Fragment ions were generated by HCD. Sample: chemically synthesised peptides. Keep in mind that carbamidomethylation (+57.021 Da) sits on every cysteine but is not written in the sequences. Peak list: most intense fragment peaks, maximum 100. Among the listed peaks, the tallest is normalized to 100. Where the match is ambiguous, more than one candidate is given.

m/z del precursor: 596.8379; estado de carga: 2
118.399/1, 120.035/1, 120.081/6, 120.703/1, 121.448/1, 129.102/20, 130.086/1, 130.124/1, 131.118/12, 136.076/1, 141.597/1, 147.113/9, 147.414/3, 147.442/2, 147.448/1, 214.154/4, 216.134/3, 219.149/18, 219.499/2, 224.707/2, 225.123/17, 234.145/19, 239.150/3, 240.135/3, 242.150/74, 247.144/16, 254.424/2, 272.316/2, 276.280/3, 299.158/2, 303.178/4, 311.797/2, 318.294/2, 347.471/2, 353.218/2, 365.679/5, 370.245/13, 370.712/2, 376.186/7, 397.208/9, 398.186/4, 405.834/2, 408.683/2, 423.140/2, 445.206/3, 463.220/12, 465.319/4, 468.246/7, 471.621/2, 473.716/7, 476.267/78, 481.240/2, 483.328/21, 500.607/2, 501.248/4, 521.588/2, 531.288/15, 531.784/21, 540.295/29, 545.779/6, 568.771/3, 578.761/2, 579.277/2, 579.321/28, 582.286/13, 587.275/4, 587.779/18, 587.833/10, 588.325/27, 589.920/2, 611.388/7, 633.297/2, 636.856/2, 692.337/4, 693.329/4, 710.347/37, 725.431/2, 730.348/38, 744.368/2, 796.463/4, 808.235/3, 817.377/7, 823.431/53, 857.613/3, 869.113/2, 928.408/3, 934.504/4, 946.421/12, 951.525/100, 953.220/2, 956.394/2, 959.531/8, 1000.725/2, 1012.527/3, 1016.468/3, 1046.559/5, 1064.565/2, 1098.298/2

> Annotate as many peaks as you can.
{"147.113": "y1", "234.145": "y2", "397.208": "y3", "468.246": "y4", "582.286": "y5", "710.347": "y6", "823.431": "y7", "951.525": "y8", "476.267": "y8++", "540.295": "y9++", "242.150": "b2", "370.245": "b3", "483.328": "b4", "611.388": "b5", "725.431": "b6", "796.463": "b7", "959.531": "b8", "1046.559": "b9", "129.102": "y1-H2O", "130.086": "y1-NH3", "216.134": "y2-H2O", "692.337": "y6-H2O", "934.504": "y8-NH3", "531.288": "y9-H2O++", "531.784": "y9-NH3++", "225.123": "b2-NH3", "353.218": "b3-NH3", "465.319": "b4-H2O", "214.154": "a2", "587.833": "p-H2O++", "588.325": "p-NH3++", "136.076": "imm(Y)"}

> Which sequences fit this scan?
  LQKIQNAYSK | near certain
Probably co-isolated: FVESPSQDQR, charge 2, m/z 596.78; its peaks: b2 247.144, y2 303.178, b3 376.186, b4 463.220, y5 633.297, y6 730.348, y7 817.377, y8 946.421